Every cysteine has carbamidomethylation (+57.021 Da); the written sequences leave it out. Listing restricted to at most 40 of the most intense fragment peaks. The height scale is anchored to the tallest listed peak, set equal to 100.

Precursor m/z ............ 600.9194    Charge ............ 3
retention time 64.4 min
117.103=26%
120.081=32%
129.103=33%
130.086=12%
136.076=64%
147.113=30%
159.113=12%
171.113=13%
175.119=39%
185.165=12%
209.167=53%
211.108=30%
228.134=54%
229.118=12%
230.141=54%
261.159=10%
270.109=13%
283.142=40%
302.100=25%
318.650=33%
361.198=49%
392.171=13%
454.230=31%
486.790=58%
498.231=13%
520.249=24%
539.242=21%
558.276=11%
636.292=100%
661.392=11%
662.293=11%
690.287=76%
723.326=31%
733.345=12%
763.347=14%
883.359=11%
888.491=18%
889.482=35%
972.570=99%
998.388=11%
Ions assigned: 175.119 = y1 +R, 392.171 = y3 +GC, 539.242 = y4 +F, 636.292 = y5 +P, 318.650 = y5++, 723.326 = y6 +S, 883.359 = y7 +C, 998.388 = y8 +D, 690.287 = b6, 662.293 = a6, 120.081 = imm F
Rank 1: DRM(ox)DGVIDCSPFGCR
Conf.: almost certain, 99%
Could also be: n/a
Mods: oxidation on M3
Elemental formula: C71H113N23O26S3
Calculated monoisotopic mass: 1799.7389 Da
Mass error: -1.4 ppm
Share of listed intensity explained: 30%
Bonds covered: 8 of 14
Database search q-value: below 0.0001
Protein match: S-ribosylhomocysteine lyase (luxS, A0A3Q8CX78)
Protein positions: 66-80

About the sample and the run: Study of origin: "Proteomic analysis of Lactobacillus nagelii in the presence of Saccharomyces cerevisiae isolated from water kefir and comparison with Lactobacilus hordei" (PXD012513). The sample: organism: Liquorilactobacillus hordei; strain: TMW 1.1822; material: whole culture cells; treatment: none (single culture); time: 10 hour; medium: water kefir medium. Protease used: trypsin. Setup: Q Exactive HF, HCD.